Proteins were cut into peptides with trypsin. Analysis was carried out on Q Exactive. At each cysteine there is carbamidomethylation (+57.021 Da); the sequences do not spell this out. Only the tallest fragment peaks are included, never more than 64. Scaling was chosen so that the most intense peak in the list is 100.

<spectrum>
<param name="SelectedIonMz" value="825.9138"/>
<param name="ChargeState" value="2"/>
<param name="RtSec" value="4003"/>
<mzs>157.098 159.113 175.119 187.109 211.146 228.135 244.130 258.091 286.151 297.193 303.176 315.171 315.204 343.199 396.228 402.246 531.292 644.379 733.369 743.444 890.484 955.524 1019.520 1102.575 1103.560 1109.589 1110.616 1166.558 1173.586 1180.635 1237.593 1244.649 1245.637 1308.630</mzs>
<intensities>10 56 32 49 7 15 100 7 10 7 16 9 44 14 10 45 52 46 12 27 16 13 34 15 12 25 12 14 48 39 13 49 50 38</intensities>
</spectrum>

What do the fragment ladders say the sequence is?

Precursor neutral mass is 1649.813 Da (m/z 825.9138, charge state 2+).

y ions read from the C-terminal end; the starting point is water plus a proton (19.018):
y1 175.119: +156.101 = R
y2 303.176: +128.057 = Q
y3 402.246: +99.070 = V
y4 531.292: +129.046 = E
y5 644.379: +113.087 = L/I
y6 743.444: +99.065 = V
y7 890.484: +147.040 = M(+15.99)
y8 1019.520: +129.036 = E
y9 1166.558: +147.038 = M(+15.99)
y10 1237.593: +71.035 = A
y11 1308.630: +71.037 = A
End of the y ladder to MH+: 342.19 = a gap (could be R + W, in either order)

b series (read from the N-terminus; start 1.007, a proton):
b2 187.109: +186.102 = a gap (could be S + V, in either order)
b3 244.130: +57.021 = G
b4 343.199: +99.069 = V

Result: [186.102 Da]GVAAM(+15.99)EM(+15.99)VLEVQR, incomplete where a mass is shown. I and L are not distinguished.

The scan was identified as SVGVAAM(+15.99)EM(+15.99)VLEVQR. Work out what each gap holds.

SV weighs 186.100, for the gap of 186.102.
The peptide's calculated mass is 1649.812 Da.

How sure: 99%
Fragment matches:
y1: 175.12
y2: 303.18
y3: 402.25
y4: 531.29
y5: 644.38
y6: 743.44
y7: 890.48
y8: 1019.52
y9: 1166.56
y10: 1237.59
y11: 1308.63
b2: 187.11
b3: 244.13
b4: 343.20
y2-NH3: 286.15
y8-CH4SO: 955.52
b5-H2O: 396.23
a2: 159.11
a4: 315.20
int(VG): 157.10
int(VQ): 228.14